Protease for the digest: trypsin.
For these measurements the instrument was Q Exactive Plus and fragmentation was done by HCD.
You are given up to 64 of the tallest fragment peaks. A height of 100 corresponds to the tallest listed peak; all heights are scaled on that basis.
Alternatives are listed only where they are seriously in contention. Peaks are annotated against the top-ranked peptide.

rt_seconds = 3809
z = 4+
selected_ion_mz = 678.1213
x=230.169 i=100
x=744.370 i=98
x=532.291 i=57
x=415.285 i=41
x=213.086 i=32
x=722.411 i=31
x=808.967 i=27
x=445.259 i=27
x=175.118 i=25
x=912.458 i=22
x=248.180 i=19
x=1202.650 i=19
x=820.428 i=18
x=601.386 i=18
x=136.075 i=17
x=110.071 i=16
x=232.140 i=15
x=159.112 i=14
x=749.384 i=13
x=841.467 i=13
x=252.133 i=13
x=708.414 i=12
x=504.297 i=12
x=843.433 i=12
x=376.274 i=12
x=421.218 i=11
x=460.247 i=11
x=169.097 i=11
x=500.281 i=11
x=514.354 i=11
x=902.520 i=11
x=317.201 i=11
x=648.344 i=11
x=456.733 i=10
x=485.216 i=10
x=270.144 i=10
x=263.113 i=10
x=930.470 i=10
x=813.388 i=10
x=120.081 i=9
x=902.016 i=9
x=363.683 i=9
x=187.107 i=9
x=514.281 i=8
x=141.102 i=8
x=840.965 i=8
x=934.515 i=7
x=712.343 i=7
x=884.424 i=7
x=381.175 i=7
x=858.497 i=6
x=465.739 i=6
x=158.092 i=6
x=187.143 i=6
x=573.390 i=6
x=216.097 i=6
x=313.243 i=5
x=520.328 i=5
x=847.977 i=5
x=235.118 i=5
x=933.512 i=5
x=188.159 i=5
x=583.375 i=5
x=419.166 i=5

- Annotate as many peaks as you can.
  * 175.118 = y1 +R
* 485.216 = y3 +YM[Oxidation]
* 712.343 = y5 +NL
* 813.388 = y6 +T
* 884.424 = y7 +A
* 840.965 = y13²⁺
* 317.201 = b1 +[TMT6plex]-S
* 445.259 = b2 +Q
* 532.291 = b3 +S
* 744.370 = b5 +PD
* 843.433 = b6 +V
* 930.470 = b7 +S
* 722.411 = b10²⁺ +VGK[TMT6plex]
* 158.092 = y1-NH3
* 421.218 = y3-CH4SO
* 648.344 = y5-CH4SO
* 820.428 = y7-CH4SO
* 933.512 = y8-CH4SO
* 1202.650 = y11-CH4SO
* 808.967 = y13-CH4SO²⁺
* 514.281 = b3-H2O
* 912.458 = b7-H2O
* 847.977 = b13-H2O²⁺
* 504.297 = a3
* 252.133 = internal-PAT-H2O
* 270.144 = internal-PAT
* 514.354 = internal-VGK[TMT6plex]
* 583.375 = internal-GK[TMT6plex]PA
* 601.386 = internal-SVGK[TMT6plex]
* 136.075 = Y immonium
* 230.169 = whole tag
* 841.467 = y13²⁺ M+1

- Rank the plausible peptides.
  * [TMT6plex]-SQSPDVSVGK[TMT6plex]PATIATNLYM[Oxidation]R, 99%

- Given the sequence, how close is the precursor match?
  Theoretical m/z = 678.1216, thus error = -0.4 ppm.

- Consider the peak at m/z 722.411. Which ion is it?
  m/z 722.411 is due to b10²⁺, that is, the first 10 residues (SQSPDVSVGK), charge 2+.

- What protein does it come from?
  Schlafen family member 1 (Slfn1, Q9Z0I7), residues 104 to 124 (not unique: other genes encoding it, 1).

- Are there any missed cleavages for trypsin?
  No.